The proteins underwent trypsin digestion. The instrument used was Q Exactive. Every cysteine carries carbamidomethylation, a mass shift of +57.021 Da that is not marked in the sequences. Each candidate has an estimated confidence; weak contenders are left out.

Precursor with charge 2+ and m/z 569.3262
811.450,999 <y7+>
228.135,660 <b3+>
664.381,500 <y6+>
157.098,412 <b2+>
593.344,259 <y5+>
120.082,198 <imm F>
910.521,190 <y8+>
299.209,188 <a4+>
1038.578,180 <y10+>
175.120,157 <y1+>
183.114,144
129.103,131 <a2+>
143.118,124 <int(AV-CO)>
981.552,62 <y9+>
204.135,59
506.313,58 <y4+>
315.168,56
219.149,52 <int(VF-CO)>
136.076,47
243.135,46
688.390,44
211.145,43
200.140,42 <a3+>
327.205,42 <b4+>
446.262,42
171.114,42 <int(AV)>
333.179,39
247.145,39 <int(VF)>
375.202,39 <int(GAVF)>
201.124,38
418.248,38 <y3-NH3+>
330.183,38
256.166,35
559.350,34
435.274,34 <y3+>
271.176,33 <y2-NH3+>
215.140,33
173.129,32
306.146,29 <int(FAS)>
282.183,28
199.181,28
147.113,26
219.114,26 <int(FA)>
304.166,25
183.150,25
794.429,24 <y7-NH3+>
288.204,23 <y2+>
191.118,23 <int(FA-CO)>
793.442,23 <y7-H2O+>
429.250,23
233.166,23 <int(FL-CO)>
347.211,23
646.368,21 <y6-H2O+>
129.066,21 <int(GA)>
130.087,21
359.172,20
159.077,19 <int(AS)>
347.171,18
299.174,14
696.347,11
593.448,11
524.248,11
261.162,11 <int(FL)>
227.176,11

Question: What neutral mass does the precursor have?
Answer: Take the m/z, subtract 1.00728, multiply what remains by 2, and you get 1136.638 Da.

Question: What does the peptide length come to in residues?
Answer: 11 amino acid residues.

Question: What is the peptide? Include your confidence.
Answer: VGAVFASAFLR
Assignment confidence: confident, 99%

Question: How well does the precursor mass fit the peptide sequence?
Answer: Calc. m/z 569.3244, error +3.2 ppm.

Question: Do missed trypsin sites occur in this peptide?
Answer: No missed cleavages.

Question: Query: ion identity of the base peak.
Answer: m/z 811.450 corresponds to y7+, i.e. the last 7 residues (FASAFLR), charge 1+.

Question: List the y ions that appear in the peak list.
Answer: y1, y2, y3, y4, y5, y6, y7, y8, y9 and y10.